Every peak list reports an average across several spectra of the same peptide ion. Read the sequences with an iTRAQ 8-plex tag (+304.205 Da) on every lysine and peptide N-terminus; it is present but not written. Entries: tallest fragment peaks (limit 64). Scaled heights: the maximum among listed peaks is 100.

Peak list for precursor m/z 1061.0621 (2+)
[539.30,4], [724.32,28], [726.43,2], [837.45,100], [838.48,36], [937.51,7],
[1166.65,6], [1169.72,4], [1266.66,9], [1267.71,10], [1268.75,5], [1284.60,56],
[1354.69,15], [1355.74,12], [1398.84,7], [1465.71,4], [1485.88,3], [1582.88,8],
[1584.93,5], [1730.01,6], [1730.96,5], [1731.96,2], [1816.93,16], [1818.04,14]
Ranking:
1. SFVESTLTDLPFFASR (very strong)
Molecular formula: C91[13C]7H149N22[15N]O29
Calculated mass: 2120.1097 Da
Matched intensity: 86%
Bonds covered: 8 of 15
Protein: Malate dehydrogenase, chloroplastic (At3g47520, Q9SN86)
Order not shown by the fragments: V3-E4, L7-T8, P11-R16
Matched peaks:
b2	539.30
y6	724.32
y7	837.45
y7 isotope	838.48
b6-H2O	937.51
y10	1166.65
b8	1169.72
b9-H2O	1266.66
y11	1267.71
y11 isotope	1268.75
b9	1284.60
y12	1354.69
y12 isotope	1355.74
y13-H2O	1465.71
y14	1582.88
y15	1730.01
y15 isotope	1730.96

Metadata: The biological source of the sample is Arabidopsis thaliana. The method of fragmentation was CID. Expect fragment mass errors of up to 0.5 m/z.